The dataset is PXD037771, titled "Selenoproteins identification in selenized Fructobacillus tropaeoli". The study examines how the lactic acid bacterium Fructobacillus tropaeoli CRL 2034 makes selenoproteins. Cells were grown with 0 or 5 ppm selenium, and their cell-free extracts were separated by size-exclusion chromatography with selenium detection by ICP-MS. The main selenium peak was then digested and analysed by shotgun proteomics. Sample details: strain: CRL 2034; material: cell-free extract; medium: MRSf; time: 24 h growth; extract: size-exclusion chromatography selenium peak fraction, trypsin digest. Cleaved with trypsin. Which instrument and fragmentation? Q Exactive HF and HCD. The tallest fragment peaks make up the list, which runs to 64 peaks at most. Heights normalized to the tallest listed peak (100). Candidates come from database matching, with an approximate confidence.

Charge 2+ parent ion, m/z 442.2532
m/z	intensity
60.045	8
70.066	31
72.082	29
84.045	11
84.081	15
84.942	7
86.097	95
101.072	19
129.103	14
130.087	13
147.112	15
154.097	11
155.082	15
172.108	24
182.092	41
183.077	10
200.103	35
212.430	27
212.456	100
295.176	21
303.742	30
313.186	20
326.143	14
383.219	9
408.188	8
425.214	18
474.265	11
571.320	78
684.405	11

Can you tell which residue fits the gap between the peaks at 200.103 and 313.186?
The two peaks differ by 113.083; this matches leucine or isoleucine (L/I), residue mass 113.084.

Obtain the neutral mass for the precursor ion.
It is 882.492 Da, since (m/z − 1.00728) × 2 gives that value.

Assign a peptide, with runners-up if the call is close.
QAIPGGNVK - 0.99

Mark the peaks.
147.112  y1+
474.265  y5+
571.320  y6+
684.405  y7+
200.103  b2+
313.186  b3+
129.103  y1-H2O+
130.087  y1-NH3+
182.092  b2-H2O+
183.077  b2-NH3+
295.176  b3-H2O+
101.072  a1+
172.108  a2+
155.082  int PG
326.143  int PGGN
425.214  int PGGNV
70.066  imm. P
72.082  imm. V
84.045  imm. Q-NH3
84.081  imm. K-NH3
86.097  imm. L/I

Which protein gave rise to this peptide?
Large ribosomal subunit protein uL14 (rplN, A0A3F3H444), residues 45 to 53.

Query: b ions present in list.
b2 and b3.

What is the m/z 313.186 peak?
The identity of the m/z 313.186 peak is b3+: the first 3 residues (QAI), charge 1+.

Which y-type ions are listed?
y1, y5, y6 and y7.